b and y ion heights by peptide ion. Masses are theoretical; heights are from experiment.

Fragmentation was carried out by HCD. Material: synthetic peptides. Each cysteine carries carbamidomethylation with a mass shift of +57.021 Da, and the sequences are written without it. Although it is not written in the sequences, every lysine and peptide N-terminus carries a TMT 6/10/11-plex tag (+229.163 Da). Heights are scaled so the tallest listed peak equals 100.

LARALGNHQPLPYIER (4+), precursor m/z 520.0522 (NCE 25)
397.570: 100.0 b9+++ / 677.362: 74.0 y5 / 531.822: 47.0 b8++ / 595.851: 47.0 b9++ / 467.616: 43.0 b11+++
887.499: 41.0 y7 / 429.921: 21.0 b10+++ / 339.184: 16.0 y5++ / 444.253: 9.0 y7++ / 700.920: 7.0 b11++
463.293: 6.0 b7++ / 354.884: 5.0 b8+++ / 175.119: 3.0 y1 / 580.309: 3.0 y4 / 417.246: 2.0 y3
790.446: 2.0 y6

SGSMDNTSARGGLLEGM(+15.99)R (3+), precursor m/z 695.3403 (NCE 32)
707.323: 100.0 b5 / 853.422: 80.0 b15++ / 175.119: 20.0 y1 / 379.176: 20.0 y3 / 618.796: 20.0 b10++
788.901: 20.0 b14++ / 881.933: 20.0 b16++

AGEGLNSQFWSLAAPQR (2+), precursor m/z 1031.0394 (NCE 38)
175.119: 100.0 y1 / 400.230: 84.0 y3 / 487.271: 80.0 b3 / 301.207: 75.0 b1 / 544.293: 58.0 b4
471.267: 51.0 y4 / 986.510: 44.0 b8 / 358.229: 42.0 b2 / 657.377: 42.0 b5 / 771.420: 40.0 b6
542.305: 37.0 y5 / 742.421: 35.0 y7 / 1133.579: 31.0 b9 / 928.500: 24.0 y8 / 858.452: 19.0 b7
1290.659: 19.0 y11 / 655.389: 18.0 y6 / 1075.568: 18.0 y9 / 1574.807: 12.0 y14 / 1203.627: 10.0 y10
1406.690: 10.0 b11 / 1404.702: 8.0 y12 / 1319.658: 7.0 b10 / 1519.774: 6.0 b12 / 1590.811: 6.0 b13
303.178: 4.0 y2

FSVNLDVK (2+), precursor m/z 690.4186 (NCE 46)
464.271: 100.0 b2 / 475.344: 82.0 y2 / 377.239: 74.0 b1 / 376.276: 61.0 y1 / 677.382: 50.0 b4
905.493: 35.0 b6 / 563.339: 30.0 b3 / 590.371: 20.0 y3 / 817.498: 9.0 y5 / 703.455: 8.0 y4
790.466: 8.0 b5 / 1003.599: 4.0 y7 / 916.567: 2.0 y6

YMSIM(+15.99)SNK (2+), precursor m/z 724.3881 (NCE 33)
724.386: 100.0 y4 / 393.234: 4.9 b1 / 376.276: 4.4 y1 / 524.274: 3.9 b2 / 577.351: 2.8 y3
611.306: 2.7 b3 / 490.319: 1.7 y2 / 924.502: 1.3 y6 / 1055.543: 0.9 y7 / 871.426: 0.7 b5